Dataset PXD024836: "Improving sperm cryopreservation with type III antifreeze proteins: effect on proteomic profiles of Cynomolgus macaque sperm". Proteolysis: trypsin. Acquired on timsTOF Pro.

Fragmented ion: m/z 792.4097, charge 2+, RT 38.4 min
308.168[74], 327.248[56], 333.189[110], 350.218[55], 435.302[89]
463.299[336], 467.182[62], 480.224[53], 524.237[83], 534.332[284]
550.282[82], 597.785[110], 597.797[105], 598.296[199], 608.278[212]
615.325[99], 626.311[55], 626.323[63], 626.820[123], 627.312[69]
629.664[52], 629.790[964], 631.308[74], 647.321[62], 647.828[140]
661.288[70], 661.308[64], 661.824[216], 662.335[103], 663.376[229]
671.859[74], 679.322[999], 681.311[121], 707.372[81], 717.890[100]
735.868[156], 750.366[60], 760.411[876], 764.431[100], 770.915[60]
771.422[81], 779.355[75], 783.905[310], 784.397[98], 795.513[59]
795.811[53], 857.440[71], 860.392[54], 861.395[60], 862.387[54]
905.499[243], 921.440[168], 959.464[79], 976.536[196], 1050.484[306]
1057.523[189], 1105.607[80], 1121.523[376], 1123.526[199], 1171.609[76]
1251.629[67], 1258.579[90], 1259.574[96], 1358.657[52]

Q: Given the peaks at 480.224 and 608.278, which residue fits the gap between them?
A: Gap: 128.054 | Match: glutamine (Q) | Residue mass: 128.059

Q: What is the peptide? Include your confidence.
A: LIVHAEELAQM[Oxidation]WK, probability 99%

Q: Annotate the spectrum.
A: 679.32 (y5), 629.79 (y10²⁺), 760.41 (precursor-CH4SO²⁺), 1121.52 (y9), 463.30 (b4), 1050.48 (y8), 534.33 (b5), 905.50 (b8), 663.38 (b6), 608.28 (y4), 976.54 (b9), 1057.52 (y9-CH4SO), 921.44 (y7), 735.87 (y12²⁺), 333.19 (y2), 597.80 (y10-CH4SO²⁺), 1259.57 (y10 M+1), 1258.58 (y10), 435.30 (a4), 308.17 (internal VHA), 857.44 (y7-CH4SO), 1251.63 (b11), 626.32 (b11²⁺), 467.18 (internal HAEE), 350.22 (internal IVH), 480.22 (y3)

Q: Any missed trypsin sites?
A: Missed cleavages: none.